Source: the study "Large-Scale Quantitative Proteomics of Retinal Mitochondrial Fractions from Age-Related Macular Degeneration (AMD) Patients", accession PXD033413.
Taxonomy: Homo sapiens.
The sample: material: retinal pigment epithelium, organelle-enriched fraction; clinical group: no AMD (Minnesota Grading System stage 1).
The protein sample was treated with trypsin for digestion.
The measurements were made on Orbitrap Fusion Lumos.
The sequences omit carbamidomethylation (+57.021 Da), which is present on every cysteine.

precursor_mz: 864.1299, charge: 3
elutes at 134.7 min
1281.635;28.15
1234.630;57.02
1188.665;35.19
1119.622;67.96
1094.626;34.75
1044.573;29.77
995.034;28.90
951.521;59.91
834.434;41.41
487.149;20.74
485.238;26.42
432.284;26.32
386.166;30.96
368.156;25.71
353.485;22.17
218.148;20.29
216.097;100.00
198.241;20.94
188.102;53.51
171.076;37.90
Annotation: 218.148 y2 +AK; 432.284 y4 +TI; 951.521 y8; 1119.622 y10 +PA; 1234.630 y11 +D; 995.034 y18^2+; 1044.573 y19^2+ +V; 216.097 b2 +NT; 386.166 b4-H2O; 485.238 b5-H2O; 188.102 a2
Best match: NTSTVVSPSLLEKDPAFQMITIAK [good, 90%]
Modified residues: none | Molecular formula: C115H192N28O37S | Monoisotopic mass: 2589.3724 Da | Mass error: -1.7 ppm | Cleavages seen: 8 of 23 | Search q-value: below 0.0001 | Protein: Syntaxin-binding protein 4 (STXBP4, Q6ZWJ1) | Protein positions: 4-27 | Organism: Homo sapiens | Residues whose order the peaks leave open: N1-T2, S3-V5, S7-K13, P15-A16, F17-I20, T21-I22, A23-K24